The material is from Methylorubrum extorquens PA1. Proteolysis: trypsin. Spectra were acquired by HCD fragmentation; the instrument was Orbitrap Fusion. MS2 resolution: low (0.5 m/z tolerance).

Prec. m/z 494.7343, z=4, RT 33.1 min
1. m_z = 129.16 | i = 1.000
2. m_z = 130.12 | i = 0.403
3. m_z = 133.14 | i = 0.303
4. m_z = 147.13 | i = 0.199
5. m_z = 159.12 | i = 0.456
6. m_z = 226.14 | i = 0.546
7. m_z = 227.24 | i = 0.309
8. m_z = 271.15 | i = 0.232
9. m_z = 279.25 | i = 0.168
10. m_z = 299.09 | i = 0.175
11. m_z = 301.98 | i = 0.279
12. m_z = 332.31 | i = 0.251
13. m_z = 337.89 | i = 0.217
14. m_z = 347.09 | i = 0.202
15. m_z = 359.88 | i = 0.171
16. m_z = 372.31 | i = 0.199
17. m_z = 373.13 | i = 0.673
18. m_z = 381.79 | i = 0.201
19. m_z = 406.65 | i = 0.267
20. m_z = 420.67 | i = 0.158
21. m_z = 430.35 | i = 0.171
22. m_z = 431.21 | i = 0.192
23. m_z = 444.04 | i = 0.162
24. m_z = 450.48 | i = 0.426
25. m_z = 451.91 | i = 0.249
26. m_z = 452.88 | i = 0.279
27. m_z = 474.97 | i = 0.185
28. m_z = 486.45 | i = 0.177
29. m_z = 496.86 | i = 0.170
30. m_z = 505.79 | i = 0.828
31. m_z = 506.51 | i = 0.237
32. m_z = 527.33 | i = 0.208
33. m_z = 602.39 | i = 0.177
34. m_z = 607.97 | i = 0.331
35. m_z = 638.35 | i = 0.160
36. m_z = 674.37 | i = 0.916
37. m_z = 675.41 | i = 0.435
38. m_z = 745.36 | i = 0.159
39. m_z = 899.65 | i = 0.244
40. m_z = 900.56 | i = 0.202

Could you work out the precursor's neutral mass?
By the relation M = (m/z − 1.00728) × 4, M is 1974.908 Da.

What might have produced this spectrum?
#1 C[Carbamidomethyl]KAAGNC[Carbamidomethyl]WEPKPGFPEK, 0.99

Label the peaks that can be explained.
  129.16 y1-H2O
  133.14 a1
  147.13 y1
  159.12 immonium W
  271.15 b2-H2O
  301.98 b6(2+)
  332.31 a3
  337.89 y6(2+) or y9-H2O(3+)
  373.13 y3
  381.79 b7(2+)
  431.21 b4
  450.48 y8(2+)
  474.97 b8(2+)
  486.45 b13(3+)
  602.39 b6
  607.97 y10(2+)
  674.37 y6
  675.41 y6 iso1
  899.65 y8 or y16-H2O(2+)

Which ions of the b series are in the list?
b4, b6, b7, b8 and b13.

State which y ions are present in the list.
y1, y3, y6, y8 and y10.